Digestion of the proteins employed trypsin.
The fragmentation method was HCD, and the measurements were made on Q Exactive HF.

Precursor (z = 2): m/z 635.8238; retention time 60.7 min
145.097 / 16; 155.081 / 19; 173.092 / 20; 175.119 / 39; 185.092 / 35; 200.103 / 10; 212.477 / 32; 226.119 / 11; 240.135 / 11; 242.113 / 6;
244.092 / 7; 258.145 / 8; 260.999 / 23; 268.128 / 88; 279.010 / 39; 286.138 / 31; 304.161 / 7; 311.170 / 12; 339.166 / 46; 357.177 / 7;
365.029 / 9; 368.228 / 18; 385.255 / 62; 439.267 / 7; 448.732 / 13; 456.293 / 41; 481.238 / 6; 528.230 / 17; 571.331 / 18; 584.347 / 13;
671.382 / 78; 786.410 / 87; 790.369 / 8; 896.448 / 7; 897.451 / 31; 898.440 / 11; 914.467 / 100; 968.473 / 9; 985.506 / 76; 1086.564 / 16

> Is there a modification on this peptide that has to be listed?
Yes, it is modified: acetylation on the N-terminus.

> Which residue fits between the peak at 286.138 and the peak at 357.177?
Gap of 71.039 observed, consistent with residue mass 71.037 for alanine (A).

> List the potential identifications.
(ac)-AATAQDSQAPLR 99%

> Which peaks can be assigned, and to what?
175.119 is y1, 385.255 is y3, 456.293 is y4, 584.347 is y5, 671.382 is y6, 786.410 is y7, 914.467 is y8, 985.506 is y9, 185.092 is b2, 286.138 is b3, 357.177 is b4, 368.228 is y3-NH3, 439.267 is y4-NH3, 448.732 is y8-H2O(2+), 968.473 is y9-NH3, 268.128 is b3-H2O, 339.166 is b4-H2O, 258.145 is a3, 145.097 is internal-AT-CO, 155.081 is internal-AT-H2O, 173.092 is internal-AT, 200.103 is internal-AQ, 244.092 is internal-QD

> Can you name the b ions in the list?
b2, b3 and b4.